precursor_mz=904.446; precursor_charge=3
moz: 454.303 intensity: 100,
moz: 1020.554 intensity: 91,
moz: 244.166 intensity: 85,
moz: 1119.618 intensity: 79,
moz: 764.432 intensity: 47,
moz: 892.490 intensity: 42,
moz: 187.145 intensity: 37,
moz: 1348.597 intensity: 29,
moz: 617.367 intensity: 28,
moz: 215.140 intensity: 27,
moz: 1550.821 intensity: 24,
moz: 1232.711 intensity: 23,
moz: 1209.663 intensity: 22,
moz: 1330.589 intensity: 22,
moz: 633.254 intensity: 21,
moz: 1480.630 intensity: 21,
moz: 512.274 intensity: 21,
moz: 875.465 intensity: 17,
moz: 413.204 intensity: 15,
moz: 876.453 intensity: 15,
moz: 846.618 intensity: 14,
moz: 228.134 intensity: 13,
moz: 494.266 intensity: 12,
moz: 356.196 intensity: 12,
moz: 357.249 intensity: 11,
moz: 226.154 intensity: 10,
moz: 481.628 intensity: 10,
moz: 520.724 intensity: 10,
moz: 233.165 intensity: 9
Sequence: TIESVEGPYGEEGMIVQQFYPLPK [0.90]
Monoisotopic mass: 2710.3200 Da
Matched intensity: 84%
Backbone bonds with an ion: 11 of 23
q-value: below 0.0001
Neutral mass: 2710.316 Da
Ions assigned:
244.166: y2
357.249: y3
454.303: y4
617.367: y5
764.432: y6
892.490: y7
1020.554: y8
1119.618: y9
1232.711: y10
215.140: b2
1348.597: b13
226.154: y2-H2O
875.465: y7-NH3
413.204: b4-H2O
512.274: b5-H2O
1330.589: b13-H2O
187.145: a2
228.134: int. VQ
356.196: int. VQQ
633.254: int. PYGEEG

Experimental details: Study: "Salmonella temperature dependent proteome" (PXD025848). Sample from Salmonella enterica subsp. enterica serovar Typhimurium str. 14028S. Experimental condition: strain: 14028s (NCTC 12023); genotype: wild type; material: whole cell lysate; treatment: growth temperature 20 °C; medium: LB medium. Protease used: trypsin. The instrument was Q Exactive.